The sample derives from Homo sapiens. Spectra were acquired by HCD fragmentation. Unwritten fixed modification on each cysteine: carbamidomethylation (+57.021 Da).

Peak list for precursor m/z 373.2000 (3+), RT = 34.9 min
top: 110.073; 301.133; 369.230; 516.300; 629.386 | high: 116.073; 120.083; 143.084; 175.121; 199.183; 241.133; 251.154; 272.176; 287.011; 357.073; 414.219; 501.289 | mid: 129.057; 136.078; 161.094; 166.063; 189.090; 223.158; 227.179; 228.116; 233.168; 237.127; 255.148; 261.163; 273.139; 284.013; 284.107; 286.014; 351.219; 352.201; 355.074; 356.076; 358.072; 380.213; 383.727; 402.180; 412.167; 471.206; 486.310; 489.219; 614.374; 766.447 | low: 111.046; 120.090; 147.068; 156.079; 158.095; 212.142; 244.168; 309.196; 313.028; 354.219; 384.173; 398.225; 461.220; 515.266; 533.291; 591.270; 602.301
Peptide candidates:
1) STYHLFPPR - secure
Modifications: none
Intensity explained: 63%
Backbone bonds with an ion: 7 of 8
Protein match: m7GpppX diphosphatase (DCPS, Q96C86)
Protein positions: 114-122
Organism: Homo sapiens
Residues the ladder does not order: S1-T2
What each peak is: {"imm(H)": 110.073, "imm(F)": 120.083, "imm(Y)": 136.078, "y1-NH3": 158.095, "a2": 161.094, "y1": 175.121, "b2": 189.090, "int. HL-CO": 223.158, "int. LF-CO": 233.168, "int. HL": 251.154, "y2-NH3": 255.148, "int. LF": 261.163, "y2": 272.176, "int. YH-CO": 273.139, "int. YH": 301.133, "y3-H2O": 351.219, "y3-NH3": 352.201, "y3": 369.230, "y6²⁺": 383.727, "int. TYH-H2O": 384.173, "int. HLF": 398.225, "int. TYH": 402.180, "int. YHL": 414.219, "a4": 461.220, "b4-H2O": 471.206, "b4": 489.219, "int. TYHL": 515.266, "y4": 516.300, "b5": 602.301, "y5": 629.386, "y6": 766.447}